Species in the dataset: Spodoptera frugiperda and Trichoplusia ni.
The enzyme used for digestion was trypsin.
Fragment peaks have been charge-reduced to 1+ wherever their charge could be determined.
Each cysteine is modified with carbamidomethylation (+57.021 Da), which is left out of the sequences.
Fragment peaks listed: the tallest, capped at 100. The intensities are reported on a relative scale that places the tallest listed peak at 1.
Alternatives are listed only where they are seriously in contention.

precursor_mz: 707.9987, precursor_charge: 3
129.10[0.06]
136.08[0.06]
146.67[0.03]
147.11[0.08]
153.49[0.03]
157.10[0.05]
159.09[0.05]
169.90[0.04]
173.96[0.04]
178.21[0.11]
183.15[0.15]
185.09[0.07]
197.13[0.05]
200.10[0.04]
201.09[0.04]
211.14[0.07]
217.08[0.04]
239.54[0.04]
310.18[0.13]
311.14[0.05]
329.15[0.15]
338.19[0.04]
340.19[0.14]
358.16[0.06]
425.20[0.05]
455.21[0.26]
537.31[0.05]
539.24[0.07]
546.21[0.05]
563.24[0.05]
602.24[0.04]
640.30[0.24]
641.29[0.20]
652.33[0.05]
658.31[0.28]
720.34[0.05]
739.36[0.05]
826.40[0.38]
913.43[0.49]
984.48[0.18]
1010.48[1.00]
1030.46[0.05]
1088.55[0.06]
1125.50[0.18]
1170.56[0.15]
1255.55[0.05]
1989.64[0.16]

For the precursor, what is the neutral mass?
2120.974 Da, calculated as (m/z − 1.00728) × 3.

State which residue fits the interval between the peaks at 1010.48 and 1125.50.
The peaks are 115.02 apart, matching aspartate (D) with residue mass 115.03.

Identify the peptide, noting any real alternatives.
{"QAEIDTPLEDPSSSDQVYK": "99%"}

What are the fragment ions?
147.11 (y1+) | 310.18 (y2+) | 537.31 (y4+) | 652.33 (y5+) | 739.36 (y6+) | 826.40 (y7+) | 913.43 (y8+) | 1010.48 (y9+) | 1125.50 (y10+) | 200.10 (b2+) | 329.15 (b3+) | 658.31 (b6+) | 129.10 (y1-H2O+) | 311.14 (b3-H2O+) | 425.20 (b4-NH3+) | 640.30 (b6-H2O+) | 157.10 (int PS-CO) | 183.15 (int PL-CO) | 185.09 (int PS) | 201.09 (int AE) | 211.14 (int PL) | 217.08 (int DT) | 340.19 (int PLE) | 358.16 (int EID) | 455.21 (int PLED) | 602.24 (int PSSSDQ) | 136.08 (Y immonium)

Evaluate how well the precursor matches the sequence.
Calculated m/z: 707.9989; error: -0.3 ppm.

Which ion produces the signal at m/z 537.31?
The m/z 537.31 peak is y4+, meaning the last 4 residues (QVYK), charge 1+.

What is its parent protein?
V-type proton ATPase subunit a (LOC118268468, A0A9R0F6C3, Spodoptera frugiperda), residues 215 to 233; the same sequence is also encoded elsewhere (other genes: 1).

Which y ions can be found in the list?
y1, y2, y4, y5, y6, y7, y8, y9 and y10.